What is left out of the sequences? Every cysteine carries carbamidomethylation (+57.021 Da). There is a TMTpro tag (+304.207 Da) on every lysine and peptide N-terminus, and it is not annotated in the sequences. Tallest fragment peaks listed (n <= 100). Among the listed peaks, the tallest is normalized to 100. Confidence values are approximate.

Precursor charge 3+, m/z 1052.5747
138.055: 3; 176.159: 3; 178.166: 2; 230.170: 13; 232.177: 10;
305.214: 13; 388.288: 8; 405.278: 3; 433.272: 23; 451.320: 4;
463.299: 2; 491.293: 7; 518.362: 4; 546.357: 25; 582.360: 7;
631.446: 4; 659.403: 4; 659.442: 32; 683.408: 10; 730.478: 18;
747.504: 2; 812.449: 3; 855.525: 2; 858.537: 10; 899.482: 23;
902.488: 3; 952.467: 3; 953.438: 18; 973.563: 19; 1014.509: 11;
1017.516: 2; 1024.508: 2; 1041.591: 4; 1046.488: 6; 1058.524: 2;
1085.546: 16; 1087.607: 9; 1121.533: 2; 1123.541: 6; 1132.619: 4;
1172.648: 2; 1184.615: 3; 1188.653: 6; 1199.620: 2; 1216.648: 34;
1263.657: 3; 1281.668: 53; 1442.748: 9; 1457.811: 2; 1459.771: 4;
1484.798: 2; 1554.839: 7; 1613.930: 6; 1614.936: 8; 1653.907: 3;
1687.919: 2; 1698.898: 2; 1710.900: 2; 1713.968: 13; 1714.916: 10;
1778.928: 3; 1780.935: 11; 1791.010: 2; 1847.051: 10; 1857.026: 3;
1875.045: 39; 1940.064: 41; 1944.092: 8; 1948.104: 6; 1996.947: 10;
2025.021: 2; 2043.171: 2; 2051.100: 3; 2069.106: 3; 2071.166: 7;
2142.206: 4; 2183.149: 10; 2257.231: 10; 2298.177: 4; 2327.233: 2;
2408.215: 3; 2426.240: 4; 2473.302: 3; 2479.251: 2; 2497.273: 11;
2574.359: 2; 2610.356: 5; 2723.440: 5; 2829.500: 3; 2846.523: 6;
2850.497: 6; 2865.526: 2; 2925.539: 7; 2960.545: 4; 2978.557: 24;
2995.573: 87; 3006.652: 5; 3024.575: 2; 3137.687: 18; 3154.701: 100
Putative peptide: QLIAQDNEPEKPVADSETKM (prob. 99%)
Cleavages seen: 18 of 19; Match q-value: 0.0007; Protein match: Excitatory amino acid transporter 1 (Slc1a3, P24942); Precursor neutral mass: 3154.702 Da; Cleavage: one end was not made by the enzyme; Order not shown by the fragments: P9-E10
Fragment matches: 305.214 whole tag; 405.278 a1; 433.272 b1; 518.362 a2; 546.357 b2; 582.360 y2; 631.446 a3; 659.403 internal PEK; 659.442 b3; 683.408 y3; 730.478 b4; 812.449 y4; 855.525 internal PEKPV; 858.537 b5; 899.482 y5; 973.563 b6; 1014.509 y6; 1085.546 y7; 1087.607 b7; 1184.615 y8; 1188.653 a8; 1199.620 b8-NH3; 1216.648 b8; 1263.657 y9-H2O; 1281.668 y9; 1442.748 b10; 1713.968 y10; 1847.051 a11; 1857.026 b11-H2O; 1875.045 b11; 1940.064 y12; 2043.171 a13; 2051.100 y13-H2O; 2069.106 y13; 2071.166 b13; 2142.206 b14; 2183.149 y14; 2257.231 b15; 2298.177 y15; 2327.233 b16-NH3; 2408.215 y16-H2O; 2426.240 y16; 2473.302 b17; 2479.251 y17-H2O; 2497.273 y17; 2574.359 b18; 2610.356 y18; 2723.440 y19; 3006.652 b19

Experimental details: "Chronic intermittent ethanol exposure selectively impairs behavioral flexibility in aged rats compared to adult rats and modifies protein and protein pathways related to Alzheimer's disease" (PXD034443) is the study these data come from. The sample analysed here came from Rattus norvegicus. Conditions of this sample: material: hippocampus; time: aged (70 weeks old at start); tmt mix: ethanol gavage and water gavage rats; fraction: 21. The peptides come from proteins digested with trypsin. The measurements were made on Q Exactive HF.